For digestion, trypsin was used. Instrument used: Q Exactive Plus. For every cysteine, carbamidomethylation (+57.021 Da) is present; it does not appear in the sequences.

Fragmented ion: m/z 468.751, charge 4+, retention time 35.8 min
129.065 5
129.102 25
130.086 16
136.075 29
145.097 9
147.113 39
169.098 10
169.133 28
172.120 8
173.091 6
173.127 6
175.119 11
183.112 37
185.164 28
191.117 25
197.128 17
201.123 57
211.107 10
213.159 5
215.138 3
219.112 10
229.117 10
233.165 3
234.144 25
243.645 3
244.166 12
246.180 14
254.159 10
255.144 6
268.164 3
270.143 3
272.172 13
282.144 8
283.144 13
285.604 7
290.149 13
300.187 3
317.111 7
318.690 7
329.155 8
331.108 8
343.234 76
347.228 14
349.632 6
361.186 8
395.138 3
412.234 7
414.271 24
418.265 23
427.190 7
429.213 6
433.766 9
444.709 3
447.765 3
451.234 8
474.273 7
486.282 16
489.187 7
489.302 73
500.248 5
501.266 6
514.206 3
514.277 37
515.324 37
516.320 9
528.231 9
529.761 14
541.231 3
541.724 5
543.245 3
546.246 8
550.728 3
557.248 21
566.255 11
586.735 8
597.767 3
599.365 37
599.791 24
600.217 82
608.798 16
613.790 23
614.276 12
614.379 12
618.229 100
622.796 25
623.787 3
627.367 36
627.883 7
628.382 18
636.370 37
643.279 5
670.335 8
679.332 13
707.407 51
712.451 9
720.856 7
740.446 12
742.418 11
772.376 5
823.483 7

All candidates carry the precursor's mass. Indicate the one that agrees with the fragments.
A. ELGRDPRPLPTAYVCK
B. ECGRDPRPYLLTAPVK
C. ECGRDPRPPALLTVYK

Option B: ECGRDPRPYLLTAPVK.

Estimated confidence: 99%
Explained peaks:
- b5, 618.229
- b5-H2O, 600.217
- y3, 343.234
- y1, 147.113
- int. PRPY, 514.277
- y5, 515.324
- imm. Y, 136.075
- b10^2+, 622.796
- y1-H2O, 129.102
- y4, 414.271
- b10-H2O^2+, 613.790
- b9-H2O^2+, 557.248
- y1-NH3, 130.086
- y2, 246.180
- b11^2+, 679.332
- b10-NH3^2+, 614.276
- int. PRPYLL, 740.446
- b9^2+, 566.255
- b11-H2O^2+, 670.335
- int. GRD, 329.155
- y3^2+, 172.120
- y11^2+, 627.883
- int. CGRD, 489.187
- b12-H2O^2+, 720.856
- b7-H2O^2+, 427.190
- b6-NH3^2+, 349.632
- int. TAP, 270.143
- int. APV, 268.164